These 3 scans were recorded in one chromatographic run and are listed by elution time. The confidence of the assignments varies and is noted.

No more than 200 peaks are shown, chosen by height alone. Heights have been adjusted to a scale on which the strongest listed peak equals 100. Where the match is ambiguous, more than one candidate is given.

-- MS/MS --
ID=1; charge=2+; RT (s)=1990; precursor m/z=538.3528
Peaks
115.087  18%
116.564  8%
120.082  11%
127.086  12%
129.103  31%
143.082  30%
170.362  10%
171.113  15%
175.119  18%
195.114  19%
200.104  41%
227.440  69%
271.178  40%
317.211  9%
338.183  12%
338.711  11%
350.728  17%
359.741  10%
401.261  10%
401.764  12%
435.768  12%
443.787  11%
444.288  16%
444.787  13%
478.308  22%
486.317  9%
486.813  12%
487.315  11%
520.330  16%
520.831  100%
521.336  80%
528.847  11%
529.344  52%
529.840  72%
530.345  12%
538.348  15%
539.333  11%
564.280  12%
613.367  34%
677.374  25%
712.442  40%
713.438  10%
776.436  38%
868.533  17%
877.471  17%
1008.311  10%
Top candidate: unassigned
Precursor neutral mass: 1074.691 Da

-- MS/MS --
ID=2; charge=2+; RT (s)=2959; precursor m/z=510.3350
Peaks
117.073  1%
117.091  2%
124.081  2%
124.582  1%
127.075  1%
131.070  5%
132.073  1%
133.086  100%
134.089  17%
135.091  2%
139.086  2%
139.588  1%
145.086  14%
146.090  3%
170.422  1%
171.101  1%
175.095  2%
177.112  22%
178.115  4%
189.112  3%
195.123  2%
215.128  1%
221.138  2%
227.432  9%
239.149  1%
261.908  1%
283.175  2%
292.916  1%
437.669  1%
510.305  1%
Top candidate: none found
Precursor neutral mass: 1018.655 Da

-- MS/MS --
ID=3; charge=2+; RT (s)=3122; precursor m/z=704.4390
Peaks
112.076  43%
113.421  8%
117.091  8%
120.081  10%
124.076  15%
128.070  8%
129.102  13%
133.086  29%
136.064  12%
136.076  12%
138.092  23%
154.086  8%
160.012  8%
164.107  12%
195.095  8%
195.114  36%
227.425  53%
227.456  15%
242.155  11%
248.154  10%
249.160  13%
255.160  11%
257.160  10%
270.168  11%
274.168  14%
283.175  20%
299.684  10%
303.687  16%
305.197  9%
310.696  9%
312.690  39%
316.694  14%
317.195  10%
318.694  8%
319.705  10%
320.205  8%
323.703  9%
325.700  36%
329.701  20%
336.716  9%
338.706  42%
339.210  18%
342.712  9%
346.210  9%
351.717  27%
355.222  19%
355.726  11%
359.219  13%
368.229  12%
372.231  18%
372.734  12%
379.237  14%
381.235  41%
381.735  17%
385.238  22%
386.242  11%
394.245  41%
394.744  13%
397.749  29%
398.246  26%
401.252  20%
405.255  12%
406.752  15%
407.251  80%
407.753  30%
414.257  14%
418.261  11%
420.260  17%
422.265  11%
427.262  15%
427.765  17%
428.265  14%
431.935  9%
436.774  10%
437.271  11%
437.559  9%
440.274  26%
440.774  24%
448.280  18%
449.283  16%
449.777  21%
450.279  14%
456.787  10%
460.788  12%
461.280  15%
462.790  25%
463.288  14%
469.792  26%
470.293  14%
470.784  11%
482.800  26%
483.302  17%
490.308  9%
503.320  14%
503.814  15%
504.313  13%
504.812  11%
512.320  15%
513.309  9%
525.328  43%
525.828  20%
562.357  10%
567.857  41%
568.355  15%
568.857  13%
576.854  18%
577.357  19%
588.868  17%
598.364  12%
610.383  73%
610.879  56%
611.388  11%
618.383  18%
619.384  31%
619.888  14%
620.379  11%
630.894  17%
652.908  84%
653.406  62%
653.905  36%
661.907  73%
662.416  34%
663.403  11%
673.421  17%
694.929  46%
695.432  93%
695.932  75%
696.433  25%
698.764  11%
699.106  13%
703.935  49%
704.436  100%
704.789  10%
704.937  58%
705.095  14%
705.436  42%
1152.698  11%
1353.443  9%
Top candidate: no reliable match
Precursor neutral mass: 1406.863 Da

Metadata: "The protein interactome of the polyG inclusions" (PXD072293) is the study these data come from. The sample analysed here came from Homo sapiens. HEK293T nuclei treated with DNase/RNase, washed with 2 M NaCl and 4% sarcosyl, ultracentrifuged to an insoluble inclusion fraction; trypsin digestion; label-free LC-MS/MS. Conditions of this sample: strain: HEK293T; material: cells; genotype: nuclear polyG-EGFP overexpression; treatment: transfection with polyG-EGFP plasmid; time: 48 hours post transfection; extract: purified sarcosyl-insoluble inclusion fraction. The protease here was trypsin. Instrument: timsTOF Pro (fragmentation by HCD).